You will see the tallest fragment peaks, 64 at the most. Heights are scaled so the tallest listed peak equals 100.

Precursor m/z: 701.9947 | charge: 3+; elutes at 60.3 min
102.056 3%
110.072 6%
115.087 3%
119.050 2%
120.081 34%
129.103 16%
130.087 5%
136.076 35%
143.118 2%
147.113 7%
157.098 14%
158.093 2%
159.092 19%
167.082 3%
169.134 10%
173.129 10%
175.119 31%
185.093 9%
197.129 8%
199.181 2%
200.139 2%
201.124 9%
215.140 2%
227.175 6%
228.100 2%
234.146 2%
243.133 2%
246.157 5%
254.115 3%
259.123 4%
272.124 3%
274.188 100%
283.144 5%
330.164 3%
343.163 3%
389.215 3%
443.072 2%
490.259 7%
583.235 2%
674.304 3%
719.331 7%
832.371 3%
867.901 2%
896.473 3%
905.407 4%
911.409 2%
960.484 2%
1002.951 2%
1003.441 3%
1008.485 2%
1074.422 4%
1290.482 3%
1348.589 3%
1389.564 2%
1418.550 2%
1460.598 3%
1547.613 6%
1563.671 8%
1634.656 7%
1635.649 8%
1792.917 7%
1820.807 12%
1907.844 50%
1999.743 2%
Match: VPSSAVTDISGYWNDTDVR, carrying a sodium ion in place of a proton (+21.982 Da) at an undetermined site [0.90]
Neutral mass: 2102.962 Da
Peak assignments: [(136.076, "immonium Y"), (157.098, "internal-PS-CO"), (158.093, "y(1)-NH3"), (159.092, "immonium W"), (167.082, "internal-PS-H2O"), (169.134, "a(2)"), (173.129, "internal-VT-CO"), (175.119, "y(1)"), (185.093, "internal-PS"), (197.129, "b(2)"), (201.124, "internal-VT"), (254.115, "internal-PSS-H2O"), (272.124, "internal-PSS"), (274.188, "y(2)"), (343.163, "internal-PSSA"), (389.215, "y(3)"), (490.259, "y(4)"), (719.331, "y(6)"), (905.407, "y(7)"), (1002.951, "y(18)^2"), (1563.671, "y(13)"), (1820.807, "y(16)"), (1907.844, "y(17)")]

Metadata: For digestion, trypsin was used. Data were collected on Q Exactive.